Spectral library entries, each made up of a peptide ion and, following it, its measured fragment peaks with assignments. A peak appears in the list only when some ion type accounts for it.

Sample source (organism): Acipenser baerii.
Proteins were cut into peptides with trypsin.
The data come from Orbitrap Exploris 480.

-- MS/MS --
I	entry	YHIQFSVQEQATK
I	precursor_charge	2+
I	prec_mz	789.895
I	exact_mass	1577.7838
Product m/z	RelativeIntensity	label
110.071	41	imm H
136.076	12	imm Y
273.133	17	a2
301.129	100	b2
414.214	33	b3
447.259	9	y4
542.272	10	b4
704.362	10	y6
708.366	13	y12(2+)
890.455	16	y8
1037.523	28	y9
1147.568	18	y10-18
1165.586	36	y10
1278.672	44	y11
Confidence: secure

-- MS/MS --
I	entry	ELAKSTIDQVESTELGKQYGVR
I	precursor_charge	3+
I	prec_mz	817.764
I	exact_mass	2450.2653
Product m/z	RelativeIntensity	label
136.075	21	imm Y
175.118	27	y1
215.135	35	a2
807.456	27	y7
920.521	24	y8
1237.658	34	y11
1366.700	21	y12
1593.830	18	y14
1708.849	21	y15
1821.956	15	y16
1922.975	34	y17
2010.017	100	y18
2138.114	35	y19
Confidence: secure